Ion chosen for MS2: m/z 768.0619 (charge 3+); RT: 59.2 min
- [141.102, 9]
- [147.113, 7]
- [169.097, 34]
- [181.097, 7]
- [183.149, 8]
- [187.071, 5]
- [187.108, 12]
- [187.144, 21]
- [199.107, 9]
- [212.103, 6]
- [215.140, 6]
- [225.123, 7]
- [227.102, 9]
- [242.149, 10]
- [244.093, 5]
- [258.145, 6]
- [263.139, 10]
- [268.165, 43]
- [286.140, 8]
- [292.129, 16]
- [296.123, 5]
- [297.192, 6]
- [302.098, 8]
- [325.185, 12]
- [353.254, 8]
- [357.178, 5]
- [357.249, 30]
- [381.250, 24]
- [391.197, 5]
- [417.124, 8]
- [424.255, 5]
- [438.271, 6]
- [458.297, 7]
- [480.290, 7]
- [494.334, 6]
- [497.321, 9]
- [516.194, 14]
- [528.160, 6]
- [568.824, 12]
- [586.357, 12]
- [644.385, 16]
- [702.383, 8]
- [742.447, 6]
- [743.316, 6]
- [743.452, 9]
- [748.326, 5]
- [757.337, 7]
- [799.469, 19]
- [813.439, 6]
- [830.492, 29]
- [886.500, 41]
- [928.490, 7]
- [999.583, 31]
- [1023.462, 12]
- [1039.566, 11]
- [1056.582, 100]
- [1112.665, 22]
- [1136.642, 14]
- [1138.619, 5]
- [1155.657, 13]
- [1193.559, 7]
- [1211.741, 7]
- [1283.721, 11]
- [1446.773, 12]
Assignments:
ion	m/z
y1	147.113
y4	497.321
y5	644.385
y6	743.452
y7	830.492
y9	1056.582
y10	1155.657
y11	1283.721
y12	1446.773
b2	242.149
b3	357.178
b7	757.337
y4-NH3	480.290
y9-NH3	1039.566
y10-NH3	1138.619
b2-NH3	225.123
int DAD	302.098
int QVP	325.185
int VYQ	391.197
int DADD	417.124
Top hit: IQDADDVVYQVPESVFPRPK, probability 0.99
PTMs: none; Intensity explained: 35%; Neutral mass: 2301.164 Da; Order not shown by the fragments: I1-Q2, A4-V7, P12-E13, P17-P19

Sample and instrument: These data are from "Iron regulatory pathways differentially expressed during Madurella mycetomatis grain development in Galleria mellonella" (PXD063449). Organism(s): Madurella mycetomatis. Experimental condition: strain: MM55; material: mycelia; treatment: iron limitation; time: 7 days; medium: iron-deplete yeast nitrogen base with glucose and glutamine, pH 6.5; extract: SDS lysate, FASP tryptic digest. Cleaved with trypsin. Spectra were acquired by HCD fragmentation; the instrument was Q Exactive.